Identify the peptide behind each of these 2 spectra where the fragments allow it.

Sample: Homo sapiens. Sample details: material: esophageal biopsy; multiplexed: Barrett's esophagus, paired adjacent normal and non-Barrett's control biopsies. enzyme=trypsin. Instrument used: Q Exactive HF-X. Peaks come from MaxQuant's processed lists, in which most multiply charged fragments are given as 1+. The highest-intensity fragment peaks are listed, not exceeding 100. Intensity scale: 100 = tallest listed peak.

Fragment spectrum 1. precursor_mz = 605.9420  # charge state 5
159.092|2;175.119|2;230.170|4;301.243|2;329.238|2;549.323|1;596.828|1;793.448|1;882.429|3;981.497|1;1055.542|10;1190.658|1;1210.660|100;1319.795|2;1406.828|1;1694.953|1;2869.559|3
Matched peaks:
mz,ion
175.12,y1
1190.66,y8
1319.80,b5
1406.83,b6
230.17,whole tag
ID: [+229.1629]-K[+229.1629]K[+229.1629]MEDSVGC[+57.0215]LETAEEVK[+229.1629]R
Assignment confidence: uncertain, 60%
Lower-ranked matches: -

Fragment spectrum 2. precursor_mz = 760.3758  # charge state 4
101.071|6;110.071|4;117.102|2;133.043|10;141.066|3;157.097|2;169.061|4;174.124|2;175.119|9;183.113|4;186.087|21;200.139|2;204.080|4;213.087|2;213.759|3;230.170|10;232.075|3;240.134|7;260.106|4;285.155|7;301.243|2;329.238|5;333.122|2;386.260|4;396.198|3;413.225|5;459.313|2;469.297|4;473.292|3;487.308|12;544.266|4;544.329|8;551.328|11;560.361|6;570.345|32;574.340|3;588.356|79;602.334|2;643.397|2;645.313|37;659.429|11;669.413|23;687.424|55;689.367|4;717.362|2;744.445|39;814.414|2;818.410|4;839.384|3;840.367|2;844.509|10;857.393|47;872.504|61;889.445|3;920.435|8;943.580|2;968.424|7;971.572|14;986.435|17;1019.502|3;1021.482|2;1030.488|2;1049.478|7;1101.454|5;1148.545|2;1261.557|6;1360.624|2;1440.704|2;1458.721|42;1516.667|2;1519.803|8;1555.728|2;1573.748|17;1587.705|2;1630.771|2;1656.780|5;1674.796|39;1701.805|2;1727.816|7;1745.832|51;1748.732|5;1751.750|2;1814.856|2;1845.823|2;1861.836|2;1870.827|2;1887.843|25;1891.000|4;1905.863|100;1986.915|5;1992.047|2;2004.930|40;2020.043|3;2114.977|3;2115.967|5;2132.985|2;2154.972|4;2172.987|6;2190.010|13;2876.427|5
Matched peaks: nothing assigned
ID: no confident match